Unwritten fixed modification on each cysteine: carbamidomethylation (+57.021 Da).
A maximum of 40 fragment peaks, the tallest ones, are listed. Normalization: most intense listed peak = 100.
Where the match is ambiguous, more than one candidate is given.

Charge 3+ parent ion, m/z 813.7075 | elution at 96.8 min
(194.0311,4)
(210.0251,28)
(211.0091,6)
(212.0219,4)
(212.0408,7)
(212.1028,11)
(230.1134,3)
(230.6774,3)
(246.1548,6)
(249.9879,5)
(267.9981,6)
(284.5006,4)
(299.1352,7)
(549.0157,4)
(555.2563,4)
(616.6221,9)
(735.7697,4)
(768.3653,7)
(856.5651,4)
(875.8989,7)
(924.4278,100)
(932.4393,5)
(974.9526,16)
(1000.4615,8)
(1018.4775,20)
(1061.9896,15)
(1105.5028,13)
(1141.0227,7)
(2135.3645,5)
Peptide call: ASASSSTPSEANEISAMERASEAR (good)
Calculated mass: 2438.0980 Da | Precursor error: +1.1 ppm | Explained intensity: 65% | Bond coverage: 8 of 23 | From protein: Uncharacterized protein (ECC02_009156, A0A7J6XUY3) | Taxon: Trypanosoma cruzi | Observed mass: 2438.101 Da | Order taken from the database: A1-S2, S9-E22, A23-R24
Matched peaks:
mz,ion
212.1028,b3-H2O
230.1134,b3
246.1548,y2
299.1352,b4-H2O
875.8989,y16++
924.4278,y17++
932.4393,y8-NH3
974.9526,y18++
1018.4775,y19++
1061.9896,y20++
1105.5028,y21++
1141.0227,y22++

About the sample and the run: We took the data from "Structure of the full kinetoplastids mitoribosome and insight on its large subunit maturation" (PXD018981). Species in the dataset: Leishmania tarentolae and Trypanosoma cruzi cruzi. The sample was digested using trypsin. These spectra were measured on Q Exactive.